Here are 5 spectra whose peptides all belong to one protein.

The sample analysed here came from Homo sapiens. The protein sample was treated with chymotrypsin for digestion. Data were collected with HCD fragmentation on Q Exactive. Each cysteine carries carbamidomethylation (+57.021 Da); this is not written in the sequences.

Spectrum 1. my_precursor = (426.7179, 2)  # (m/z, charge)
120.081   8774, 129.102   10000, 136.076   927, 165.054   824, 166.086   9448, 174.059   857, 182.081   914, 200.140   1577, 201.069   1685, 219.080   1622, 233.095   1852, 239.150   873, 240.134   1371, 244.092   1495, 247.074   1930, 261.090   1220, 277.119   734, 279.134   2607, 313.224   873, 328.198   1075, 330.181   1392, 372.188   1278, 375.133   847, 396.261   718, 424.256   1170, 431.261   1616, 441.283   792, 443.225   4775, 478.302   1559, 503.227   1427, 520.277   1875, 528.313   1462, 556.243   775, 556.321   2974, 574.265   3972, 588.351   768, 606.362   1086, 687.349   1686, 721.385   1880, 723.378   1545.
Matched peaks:
* 166.086 = y1 +F
* 478.302 = y4 +KAI
* 606.362 = y5 +Q
* 721.385 = y6 +D
* 247.074 = b2 +MD
* 375.133 = b3 +Q
* 503.227 = b4 +K
* 574.265 = b5 +A
* 687.349 = b6 +I
* 219.080 = a2
* 200.140 = KA internal
* 244.092 = DQ internal
* 313.224 = KAI internal
* 328.198 = QKA internal
* 372.188 = DQK internal
* 441.283 = QKAI internal
* 443.225 = DQKA internal
* 120.081 = F immonium
Interpretation: MDQKAIF
Reliability: 99%

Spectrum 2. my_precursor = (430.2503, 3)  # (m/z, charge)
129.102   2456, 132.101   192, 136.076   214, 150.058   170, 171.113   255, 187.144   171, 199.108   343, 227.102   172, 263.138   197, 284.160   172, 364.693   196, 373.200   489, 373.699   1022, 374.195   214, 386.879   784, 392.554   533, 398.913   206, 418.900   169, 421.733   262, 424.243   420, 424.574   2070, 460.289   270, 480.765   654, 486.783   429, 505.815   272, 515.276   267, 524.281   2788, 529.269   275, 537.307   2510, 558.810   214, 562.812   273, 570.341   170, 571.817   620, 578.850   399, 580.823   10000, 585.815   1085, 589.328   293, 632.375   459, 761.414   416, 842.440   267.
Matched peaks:
* 132.101 = y1 +L
* 460.289 = y4 +ATR
* 589.328 = y5 +E
* 486.783 = y8(2+) +INR
* 537.307 = y9(2+) +T
* 580.823 = y10(2+) +S
* 842.440 = y7-NH3
* 571.817 = y10-H2O(2+)
* 199.108 = b2-NH3
* 424.243 = p-H2O(3+)
* 424.574 = p-NH3(3+)
Interpretation: KSTINREATRL
Reliability: 99%

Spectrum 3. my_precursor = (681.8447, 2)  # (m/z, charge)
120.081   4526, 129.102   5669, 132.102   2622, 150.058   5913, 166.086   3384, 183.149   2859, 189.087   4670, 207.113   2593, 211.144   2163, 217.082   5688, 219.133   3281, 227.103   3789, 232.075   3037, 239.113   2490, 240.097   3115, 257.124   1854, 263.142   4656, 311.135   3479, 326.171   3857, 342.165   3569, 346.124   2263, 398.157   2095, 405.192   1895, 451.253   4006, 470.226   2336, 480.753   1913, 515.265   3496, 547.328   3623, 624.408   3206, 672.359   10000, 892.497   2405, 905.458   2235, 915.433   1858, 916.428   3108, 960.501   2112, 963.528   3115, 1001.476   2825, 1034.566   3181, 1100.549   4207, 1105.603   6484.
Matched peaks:
* 150.058 = y1 +M
* 263.142 = y2 +L
* 547.328 = y5 +KGV
* 217.082 = b2 +SE
* 346.124 = b3 +E
* 1001.476 = b9
* 1100.549 = b10 +V
* 189.087 = a2
Interpretation: SEEEELVKGVLM
Reliability: 99%

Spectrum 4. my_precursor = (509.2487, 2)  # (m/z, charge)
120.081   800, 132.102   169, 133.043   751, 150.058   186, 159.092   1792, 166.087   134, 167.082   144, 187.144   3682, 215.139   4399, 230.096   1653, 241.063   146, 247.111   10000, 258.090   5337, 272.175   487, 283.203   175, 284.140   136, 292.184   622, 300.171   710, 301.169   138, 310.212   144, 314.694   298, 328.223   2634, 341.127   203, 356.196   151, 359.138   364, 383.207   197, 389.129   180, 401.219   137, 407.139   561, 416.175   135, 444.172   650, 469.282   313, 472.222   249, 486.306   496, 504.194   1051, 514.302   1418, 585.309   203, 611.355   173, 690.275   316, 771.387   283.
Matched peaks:
* 150.058 = y1 +M
* 247.111 = y2 +P
* 407.139 = y3 +C
* 504.194 = y4 +P
* 690.275 = y5 +W
* 215.139 = b2 +TL
* 328.223 = b3 +L
* 514.302 = b4 +W
* 611.355 = b5 +P
* 771.387 = b6 +C
* 389.129 = y3-H2O
* 310.212 = b3-H2O
* 187.144 = a2
* 486.306 = a4
* 230.096 = PC-CO internal
* 258.090 = PC internal
* 272.175 = LW-CO internal
* 284.140 = WP internal
* 300.171 = LW internal
* 444.172 = WPC internal
* 133.043 = C(cam) immonium
* 159.092 = W immonium
Interpretation: TLLWPCPM
Reliability: 99%

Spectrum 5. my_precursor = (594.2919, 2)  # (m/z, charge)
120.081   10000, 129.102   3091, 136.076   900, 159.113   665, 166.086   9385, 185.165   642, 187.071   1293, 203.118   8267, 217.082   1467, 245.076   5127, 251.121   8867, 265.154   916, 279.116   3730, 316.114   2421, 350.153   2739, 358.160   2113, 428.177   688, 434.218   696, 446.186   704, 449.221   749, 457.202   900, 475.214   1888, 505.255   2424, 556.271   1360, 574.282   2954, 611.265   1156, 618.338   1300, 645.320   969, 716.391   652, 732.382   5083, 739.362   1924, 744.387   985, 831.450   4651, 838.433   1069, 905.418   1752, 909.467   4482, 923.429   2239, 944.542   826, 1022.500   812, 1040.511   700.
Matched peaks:
* 166.086 = y1 +F
* 265.154 = y2 +V
* 611.265 = y6
* 739.362 = y7 +K
* 838.433 = y8 +V
* 909.467 = y9 +A
* 1040.511 = y10 +M
* 279.116 = b2 +FM
* 350.153 = b3 +A
* 449.221 = b4 +V
* 923.429 = b9
* 1022.500 = b10 +V
* 905.418 = b9-H2O
* 251.121 = a2
* 120.081 = F immonium
Interpretation: FMAVKSN[Deamidated]GSVF
Reliability: 95%

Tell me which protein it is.
ATP-dependent RNA helicase DHX30 (DHX30, Q7L2E3).

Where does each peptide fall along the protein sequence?
TLLWPCPM (281-288), MDQKAIF (711-717), SEEEELVKGVLM (1009-1020), KSTINREATRL (1059-1069), FMAVKSNGSVF (1077-1087).

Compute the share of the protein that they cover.
They cover 4% of the protein, 49 of its 1194 residues.